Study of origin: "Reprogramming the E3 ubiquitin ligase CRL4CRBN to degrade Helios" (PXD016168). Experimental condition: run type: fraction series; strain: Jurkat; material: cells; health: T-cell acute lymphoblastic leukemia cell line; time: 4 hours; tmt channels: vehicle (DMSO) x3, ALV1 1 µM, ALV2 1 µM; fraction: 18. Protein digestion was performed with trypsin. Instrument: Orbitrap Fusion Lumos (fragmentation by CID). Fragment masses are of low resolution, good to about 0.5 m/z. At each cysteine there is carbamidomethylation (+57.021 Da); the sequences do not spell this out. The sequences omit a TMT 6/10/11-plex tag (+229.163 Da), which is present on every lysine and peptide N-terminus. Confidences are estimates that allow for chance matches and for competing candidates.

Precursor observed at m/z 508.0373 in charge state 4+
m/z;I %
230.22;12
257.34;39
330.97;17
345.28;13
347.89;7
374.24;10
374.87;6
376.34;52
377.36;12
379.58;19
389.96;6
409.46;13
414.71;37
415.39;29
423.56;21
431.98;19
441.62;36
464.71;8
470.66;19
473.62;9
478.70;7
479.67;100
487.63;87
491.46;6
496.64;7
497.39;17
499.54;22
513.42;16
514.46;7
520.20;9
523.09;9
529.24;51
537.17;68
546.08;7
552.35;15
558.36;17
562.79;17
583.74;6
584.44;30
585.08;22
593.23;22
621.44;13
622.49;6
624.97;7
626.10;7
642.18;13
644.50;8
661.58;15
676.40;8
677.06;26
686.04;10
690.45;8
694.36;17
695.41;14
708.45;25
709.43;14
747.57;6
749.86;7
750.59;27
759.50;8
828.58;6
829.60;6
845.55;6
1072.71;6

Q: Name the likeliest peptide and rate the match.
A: {"DYLSHQVPISFHK": "99%"}

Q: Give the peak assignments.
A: 257.34 = y2++, 330.97 = y3++, 345.28 = b1, 374.24 = y4++, 376.34 = y1, 377.36 = y1 isotope, 423.56 = b5++, 441.62 = y9+++, 479.67 = y6++, 487.63 = b6++, 513.42 = y2, 514.46 = y2 isotope, 529.24 = y7++, 537.17 = b7++, 593.23 = y8++ or a3, 621.44 = b3, 622.49 = b3 isotope, 642.18 = b9++, 661.58 = y9++, 676.40 = b10-H2O++, 690.45 = b4-H2O, 708.45 = b4, 709.43 = b4 isotope, 747.57 = y4, 749.86 = b11-H2O++, 845.55 = b5, 1072.71 = b7

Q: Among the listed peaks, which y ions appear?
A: y1, y2, y3, y4, y6, y7 and y9.

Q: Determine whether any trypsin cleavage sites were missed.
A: No site was missed.

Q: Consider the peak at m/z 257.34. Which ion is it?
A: m/z 257.34 = y2++; the last 2 residues (HK), charge 2+.